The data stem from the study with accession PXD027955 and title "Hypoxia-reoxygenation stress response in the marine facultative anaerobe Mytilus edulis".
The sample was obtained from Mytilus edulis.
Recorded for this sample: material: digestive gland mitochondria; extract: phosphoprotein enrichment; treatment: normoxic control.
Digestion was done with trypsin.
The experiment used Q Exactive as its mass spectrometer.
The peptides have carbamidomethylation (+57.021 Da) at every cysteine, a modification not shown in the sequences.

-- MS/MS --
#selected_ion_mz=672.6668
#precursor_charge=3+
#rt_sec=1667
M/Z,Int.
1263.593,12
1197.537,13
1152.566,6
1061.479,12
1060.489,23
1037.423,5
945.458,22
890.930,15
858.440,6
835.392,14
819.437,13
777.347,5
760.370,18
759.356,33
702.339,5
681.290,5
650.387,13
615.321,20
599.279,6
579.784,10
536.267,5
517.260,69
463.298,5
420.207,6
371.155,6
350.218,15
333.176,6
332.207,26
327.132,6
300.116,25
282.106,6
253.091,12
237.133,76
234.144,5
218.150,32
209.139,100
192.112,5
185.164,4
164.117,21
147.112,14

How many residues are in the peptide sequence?
20 amino acid residues.

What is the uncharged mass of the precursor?
2014.979 Da, obtained as 3 × (m/z − 1.00728).

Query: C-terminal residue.
It is lysine (K).

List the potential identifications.
HVIINNGAHDSVGGQPSDAK (near certain)

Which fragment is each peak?
y1	147.112
a2	209.139
y2	218.150
b2	237.133
int HD	253.091
int PSD-H2O	282.106
int PSD	300.116
b3-H2O	332.207
y3	333.176
b3	350.218
int PSDA	371.155
y4	420.207
b4	463.298
y5	517.260
b10(2+)	536.267
b11(2+)	579.784
y12(2+)	599.279
y7	702.339
y8	759.356
y16(2+)	777.347
b8	819.437
y10	945.458
y11	1060.489
y12	1197.537

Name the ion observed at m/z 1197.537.
The peak at m/z 1197.537 is assigned to y12, which represents the last 12 residues (HDSVGGQPSDAK), charge 1+.

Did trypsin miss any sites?
None present.

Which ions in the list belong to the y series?
y1, y2, y3, y4, y5, y7, y8, y10, y11, y12 and y16.